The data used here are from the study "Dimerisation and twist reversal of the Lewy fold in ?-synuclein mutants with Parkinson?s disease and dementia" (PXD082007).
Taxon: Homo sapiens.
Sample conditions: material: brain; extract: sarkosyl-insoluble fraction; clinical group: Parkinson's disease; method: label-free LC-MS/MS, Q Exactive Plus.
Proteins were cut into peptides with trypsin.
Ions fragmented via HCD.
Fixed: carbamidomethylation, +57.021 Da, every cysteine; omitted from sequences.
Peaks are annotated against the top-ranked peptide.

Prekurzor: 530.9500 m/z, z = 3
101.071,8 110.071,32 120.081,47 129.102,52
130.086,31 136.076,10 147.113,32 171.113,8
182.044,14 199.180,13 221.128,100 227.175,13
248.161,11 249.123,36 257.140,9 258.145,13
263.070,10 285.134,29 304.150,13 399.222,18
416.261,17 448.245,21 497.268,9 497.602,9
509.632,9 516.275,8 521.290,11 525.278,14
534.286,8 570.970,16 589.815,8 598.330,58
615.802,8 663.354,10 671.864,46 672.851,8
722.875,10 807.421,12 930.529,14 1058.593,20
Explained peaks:
a(2)	221.128
y(10)^2	598.330
y(1)-18	129.102
imm(F)	120.081
y(11)^2	671.864
b(2)	249.123
y(1)	147.113
imm(H)	110.071
y(1)-17	130.086
internal FH	285.134
y(11)^3	448.245
y(9)	1058.593
y(10)^3	399.222
parent-17^3	525.278
y(8)	930.529
y(9)-17^2	521.290
y(2)	248.161
b(12)^2	722.875
y(12)^3 13C	497.602
internal FH-28	257.140
y(12)^3	497.268
b(10)^2	615.802
imm(Q)	101.071
y(10)-17^2	589.815
Best match: TFFHQENVRALTK [very strong, 99%]
Mods: none
Chemical formula: C72H111N21O20
Intensity explained: 78%
Bond coverage: 8 of 12
From protein: Large subunit GTPase 1 homolog (LSG1, Q9H089)
Position in protein: 595-607
Taxon: Homo sapiens
Precursor neutral mass: 1589.828 Da
Order not shown by the fragments: E6-A10